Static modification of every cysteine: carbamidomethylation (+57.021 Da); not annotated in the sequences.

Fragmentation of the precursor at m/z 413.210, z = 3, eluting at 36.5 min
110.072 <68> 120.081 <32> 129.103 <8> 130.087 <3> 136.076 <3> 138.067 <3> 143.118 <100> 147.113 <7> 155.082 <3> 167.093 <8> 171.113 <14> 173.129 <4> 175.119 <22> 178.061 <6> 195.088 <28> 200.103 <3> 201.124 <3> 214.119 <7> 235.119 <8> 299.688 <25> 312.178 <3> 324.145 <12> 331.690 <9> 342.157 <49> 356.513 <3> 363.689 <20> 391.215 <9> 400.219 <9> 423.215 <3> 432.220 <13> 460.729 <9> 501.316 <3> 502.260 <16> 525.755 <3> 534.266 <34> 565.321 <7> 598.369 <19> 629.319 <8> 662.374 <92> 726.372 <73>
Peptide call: GLFGHPGM(+15.99)LHR
Certainty: 90%
Modified residues: oxidation on M8
Monoisotopic mass: 1236.6186 Da
Matched intensity: 82%
Protein's organism: Homo sapiens
Stretches of unproven order: G1-L2, G7-L9
What each peak is: {"175.119": "y1", "312.178": "y2", "629.319": "y5", "726.372": "y6", "363.689": "y6++", "432.220": "y7++", "460.729": "y8++", "534.266": "y9++", "356.513": "y9+++", "171.113": "b2", "565.321": "y5-CH4SO", "662.374": "y6-CH4SO", "331.690": "y6-CH4SO++", "400.219": "y7-CH4SO++", "525.755": "y9-NH3++", "143.118": "a2", "155.082": "int PG", "167.093": "int GH-CO", "195.088": "int GH", "235.119": "int HP", "342.157": "int FGH", "110.072": "immonium H", "120.081": "immonium F"}

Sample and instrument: Sample origin: Homo sapiens. Spectra were acquired by HCD fragmentation.